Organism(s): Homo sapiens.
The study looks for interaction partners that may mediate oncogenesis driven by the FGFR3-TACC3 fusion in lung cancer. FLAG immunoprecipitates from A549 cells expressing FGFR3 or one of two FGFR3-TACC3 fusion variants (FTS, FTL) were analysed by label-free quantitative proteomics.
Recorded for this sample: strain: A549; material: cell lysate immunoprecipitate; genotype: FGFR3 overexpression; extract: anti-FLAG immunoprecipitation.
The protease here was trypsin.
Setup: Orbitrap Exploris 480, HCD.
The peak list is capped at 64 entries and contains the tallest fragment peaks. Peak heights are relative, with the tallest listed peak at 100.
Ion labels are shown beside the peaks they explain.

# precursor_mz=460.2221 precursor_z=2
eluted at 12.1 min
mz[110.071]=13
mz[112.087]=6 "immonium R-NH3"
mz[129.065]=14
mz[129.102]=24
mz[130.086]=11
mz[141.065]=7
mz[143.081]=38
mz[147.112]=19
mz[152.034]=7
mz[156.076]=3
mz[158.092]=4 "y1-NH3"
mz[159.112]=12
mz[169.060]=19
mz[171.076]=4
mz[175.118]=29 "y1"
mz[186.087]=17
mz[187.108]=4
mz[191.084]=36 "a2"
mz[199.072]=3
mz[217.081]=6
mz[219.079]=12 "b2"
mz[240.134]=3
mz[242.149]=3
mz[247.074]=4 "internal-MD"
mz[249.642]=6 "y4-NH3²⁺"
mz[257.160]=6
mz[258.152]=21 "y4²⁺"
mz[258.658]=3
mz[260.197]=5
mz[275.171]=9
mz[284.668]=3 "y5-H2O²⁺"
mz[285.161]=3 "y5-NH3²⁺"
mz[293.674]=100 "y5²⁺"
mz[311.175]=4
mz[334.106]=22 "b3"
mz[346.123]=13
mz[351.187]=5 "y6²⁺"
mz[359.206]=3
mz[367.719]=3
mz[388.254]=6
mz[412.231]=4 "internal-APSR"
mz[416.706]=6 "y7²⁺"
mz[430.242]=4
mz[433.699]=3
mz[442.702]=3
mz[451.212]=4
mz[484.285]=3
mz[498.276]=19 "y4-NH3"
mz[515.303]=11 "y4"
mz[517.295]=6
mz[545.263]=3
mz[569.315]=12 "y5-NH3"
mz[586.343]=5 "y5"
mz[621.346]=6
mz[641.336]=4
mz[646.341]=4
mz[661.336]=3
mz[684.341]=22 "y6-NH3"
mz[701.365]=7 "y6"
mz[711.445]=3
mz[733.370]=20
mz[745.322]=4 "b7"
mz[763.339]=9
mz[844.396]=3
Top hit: SMDAPSRR
Match probability: 99%
Could also be: none in contention
Formula: C35H62N14O13S
Theoretical neutral mass: 918.4341 Da
Explained intensity: 50%
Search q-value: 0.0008
From protein: U2 snRNP-associated SURP motif-containing protein (U2SURP, O15042)
Protein's organism: Homo sapiens
Probably co-isolated: GQSEEIQK, 2+, precursor 459.73. Ions: y1 147.11, b2 186.09, y2 275.17, y3 388.25, y4 517.30, y5 646.34, y6 733.37